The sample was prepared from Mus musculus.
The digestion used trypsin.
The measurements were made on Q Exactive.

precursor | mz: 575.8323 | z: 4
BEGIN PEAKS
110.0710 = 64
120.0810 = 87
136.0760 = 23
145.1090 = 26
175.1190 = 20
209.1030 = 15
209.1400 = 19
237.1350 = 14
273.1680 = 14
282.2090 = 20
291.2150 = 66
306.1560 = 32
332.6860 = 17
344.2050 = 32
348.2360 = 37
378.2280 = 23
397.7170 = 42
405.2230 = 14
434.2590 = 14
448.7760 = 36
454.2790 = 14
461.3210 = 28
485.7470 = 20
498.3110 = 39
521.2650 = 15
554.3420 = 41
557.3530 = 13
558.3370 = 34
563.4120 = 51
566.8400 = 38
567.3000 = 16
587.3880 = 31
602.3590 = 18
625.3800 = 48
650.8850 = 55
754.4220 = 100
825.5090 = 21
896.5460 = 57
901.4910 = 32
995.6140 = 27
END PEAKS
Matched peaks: 291.22: y1, 563.41: y2, 282.21: y2++, 825.51: y4, 896.55: y5, 448.78: y5++, 995.61: y6, 498.31: y6++, 566.84: y7++, 378.23: y7+++, 602.36: y8++, 650.89: y9++, 434.26: y9+++, 273.17: b1, 344.21: b2, 554.34: b4, 625.38: b5, 754.42: b6, 901.49: b7, 209.10: internal AH, 209.14: internal HV-CO, 237.14: internal HV, 306.16: internal PAH, 405.22: internal VPAH, 110.07: H immonium, 120.08: F immonium, 145.11: tag ion
Interpretation: (itraq4)-QAPLAEFVPAHVAFDK(itraq4)K(itraq4) - 99%
Mass error: -2.3 ppm; Share of listed intensity explained: 76%; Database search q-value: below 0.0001; From protein: EF-hand domain-containing protein 1 (Efhc1, Q9D9T8); Position in protein: 79-95; Organism: Mus musculus; Neutral mass: 2299.300 Da